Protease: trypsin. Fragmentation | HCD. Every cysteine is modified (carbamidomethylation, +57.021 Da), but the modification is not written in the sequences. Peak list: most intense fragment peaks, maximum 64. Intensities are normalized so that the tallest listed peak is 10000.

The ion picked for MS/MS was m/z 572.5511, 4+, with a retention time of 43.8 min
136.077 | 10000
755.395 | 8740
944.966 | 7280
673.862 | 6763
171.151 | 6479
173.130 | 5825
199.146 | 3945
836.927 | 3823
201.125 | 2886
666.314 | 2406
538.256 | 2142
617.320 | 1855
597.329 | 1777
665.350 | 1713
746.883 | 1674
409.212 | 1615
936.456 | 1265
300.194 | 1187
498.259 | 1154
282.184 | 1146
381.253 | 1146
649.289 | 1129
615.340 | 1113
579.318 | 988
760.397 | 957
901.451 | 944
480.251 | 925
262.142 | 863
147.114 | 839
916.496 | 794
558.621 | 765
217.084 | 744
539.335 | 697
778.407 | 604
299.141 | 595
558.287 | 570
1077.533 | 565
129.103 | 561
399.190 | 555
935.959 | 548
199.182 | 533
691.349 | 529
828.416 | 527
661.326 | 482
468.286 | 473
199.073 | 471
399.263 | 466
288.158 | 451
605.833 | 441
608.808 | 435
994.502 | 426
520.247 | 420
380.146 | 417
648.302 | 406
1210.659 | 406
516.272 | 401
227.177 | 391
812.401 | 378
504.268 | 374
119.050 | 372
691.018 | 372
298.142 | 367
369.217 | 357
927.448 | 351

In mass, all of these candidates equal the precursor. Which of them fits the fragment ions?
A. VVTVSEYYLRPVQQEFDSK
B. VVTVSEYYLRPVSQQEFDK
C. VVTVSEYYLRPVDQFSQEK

Answer: B, VVTVSEYYLRPVSQQEFDK.

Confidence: near certain
Ion assignments: 129.103 y1-H2O | 136.077 Imm-Y | 147.114 y1 | 171.151 a2 | 173.130 int VT-CO | 199.073 int SE-H2O | 199.146 b2 | 201.125 int VT | 217.084 int SE | 262.142 y2 | 282.184 b3-H2O | 288.158 int TVS | 300.194 b3 | 380.146 int SEY | 381.253 b4-H2O | 399.263 b4 | 409.212 y3 | 468.286 b5-H2O | 520.247 y4-H2O | 538.256 y4 | 558.287 y13 3+ | 558.621 y13 3+ isotope | 597.329 b6-H2O | 605.833 b10 2+ | 608.808 y10-NH3 2+ | 615.340 b6 | 617.320 y10 2+ | 648.302 y5-H2O | 649.289 y5-NH3 | 665.350 y11-NH3 2+ | 666.314 y5 | 673.862 y11 2+ | 746.883 y12-NH3 2+ | 755.395 y12 2+ | 760.397 b7-H2O | 778.407 b7 | 828.416 y13-NH3 2+ | 836.927 y13 2+ | 901.451 y14 2+ | 935.959 y15-H2O 2+ | 936.456 y15-NH3 2+ | 944.966 y15 2+ | 994.502 y16 2+ | 1077.533 y9 | 1210.659 b10